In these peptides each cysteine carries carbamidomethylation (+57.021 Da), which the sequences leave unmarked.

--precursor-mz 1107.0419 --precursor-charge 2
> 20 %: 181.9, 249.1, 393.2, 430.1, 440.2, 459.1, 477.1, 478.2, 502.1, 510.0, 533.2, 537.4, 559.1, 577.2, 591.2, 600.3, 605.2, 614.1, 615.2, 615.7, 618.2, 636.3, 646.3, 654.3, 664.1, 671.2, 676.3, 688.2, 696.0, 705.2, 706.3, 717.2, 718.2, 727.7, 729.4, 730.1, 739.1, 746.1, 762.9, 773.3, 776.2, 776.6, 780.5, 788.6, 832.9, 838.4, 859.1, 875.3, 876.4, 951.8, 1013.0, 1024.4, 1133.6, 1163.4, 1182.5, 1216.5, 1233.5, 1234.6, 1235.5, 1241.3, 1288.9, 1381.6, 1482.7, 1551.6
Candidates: {"YSGNQLAVFTGAEVANLSDEK": "90%"}
Modified residues: none | Mass error: +2.0 ppm | Intensity explained: 19% | Bonds covered: 6 of 20 | Protein: Phenazine biosynthesis protein PhzF family (Tery_1075, Q116Y0) | Position in protein: 14-34 | Organism: Trichodesmium erythraeum | Residues the ladder does not order: Y1-F9, T10-E13, S18-K21
What each peak is: {"705.2": "y6", "776.2": "y7", "717.2": "b7-NH3", "533.2": "b5-NH3", "478.2": "y4", "706.3": "y6 isotope", "591.2": "y5", "875.3": "y8", "1233.5": "y12", "646.3": "b6-NH3"}

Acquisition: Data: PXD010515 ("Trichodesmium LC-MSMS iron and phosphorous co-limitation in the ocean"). The sample originates from Trichodesmium erythraeum IMS101. Digest: trypsin. Analysis was carried out on Orbitrap Fusion. MS2 resolution: low (0.5 m/z tolerance).